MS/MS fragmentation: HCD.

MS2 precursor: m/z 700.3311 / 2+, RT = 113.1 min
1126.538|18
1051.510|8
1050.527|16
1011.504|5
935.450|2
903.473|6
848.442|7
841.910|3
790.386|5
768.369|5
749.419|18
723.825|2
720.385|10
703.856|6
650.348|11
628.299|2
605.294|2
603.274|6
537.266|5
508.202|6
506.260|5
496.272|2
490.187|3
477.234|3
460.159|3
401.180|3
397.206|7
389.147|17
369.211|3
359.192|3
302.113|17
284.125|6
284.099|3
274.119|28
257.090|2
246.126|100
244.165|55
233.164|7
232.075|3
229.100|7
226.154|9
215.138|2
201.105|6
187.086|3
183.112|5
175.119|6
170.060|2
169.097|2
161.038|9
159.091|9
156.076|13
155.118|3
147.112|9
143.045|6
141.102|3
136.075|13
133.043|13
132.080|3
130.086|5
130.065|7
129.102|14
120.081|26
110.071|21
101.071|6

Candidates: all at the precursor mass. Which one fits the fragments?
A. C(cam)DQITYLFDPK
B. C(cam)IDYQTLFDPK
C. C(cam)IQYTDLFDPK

Pick B, C(cam)IDYQTLFDPK.

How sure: 99%
Matched peaks: 246.126 a2 | 244.165 y2 | 274.119 b2 | 120.081 Imm-F | 1126.538 y9 | 389.147 b3 | 129.102 y1-H2O | 136.075 Imm-Y | 133.043 a1 | 720.385 y6 | 147.112 y1 | 226.154 y2-H2O | 848.442 y7 | 101.071 Imm-Q | 508.202 internal DYQT | 1011.504 y8 | 506.260 y4 | 130.086 y1-NH3 | 477.234 internal TLFD | 359.192 y3 | 215.138 internal TL